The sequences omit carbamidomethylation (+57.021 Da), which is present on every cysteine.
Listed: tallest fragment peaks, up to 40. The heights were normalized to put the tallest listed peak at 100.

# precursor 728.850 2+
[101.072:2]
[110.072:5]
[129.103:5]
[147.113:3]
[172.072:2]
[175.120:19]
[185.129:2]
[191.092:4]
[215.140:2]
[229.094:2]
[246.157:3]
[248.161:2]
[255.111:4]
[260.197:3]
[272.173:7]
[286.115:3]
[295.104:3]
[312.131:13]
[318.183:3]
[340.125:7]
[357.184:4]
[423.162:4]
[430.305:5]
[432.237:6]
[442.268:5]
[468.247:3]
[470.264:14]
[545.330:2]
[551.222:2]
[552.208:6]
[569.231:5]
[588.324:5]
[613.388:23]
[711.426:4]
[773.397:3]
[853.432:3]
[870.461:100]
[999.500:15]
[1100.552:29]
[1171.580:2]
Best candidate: GGNGATEPGQGVWAR
Probability correct: 99%
Chemical formula: C61H93N21O21 | Share of listed intensity explained: 61% | Bond coverage: 9 of 14 | Source protein: Peptide chain release factor 1 (prfA, A0ABY3YZS3) | Position in protein: 163-177 | Taxon: Streptomyces rimosus | Measured neutral mass: 1455.685 Da | Order not shown by the fragments: G1-N3, P8-Q10, G11-V12
Peaks accounted for: y1 (175.120) | y2 (246.157) | y3 (432.237) | y5 (588.324) | y8 (870.461) | y9 (999.500) | y10 (1100.552) | y11 (1171.580) | b3 (229.094) | b4 (286.115) | y8-NH3 (853.432) | b5-NH3 (340.125) | b7-H2O (569.231) | internal GN (172.072) | imm Q (101.072)

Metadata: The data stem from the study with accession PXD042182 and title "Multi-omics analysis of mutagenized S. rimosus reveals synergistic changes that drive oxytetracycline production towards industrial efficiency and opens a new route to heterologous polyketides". The sample was taken from Streptomyces rimosus subsp. rimosus. Conditions of this sample: material: cells. Peptides were produced with trypsin as the protease. Spectra from Q Exactive HF. Processing: isotope clusters collapsed and converted to charge 1; other peaks left as measured.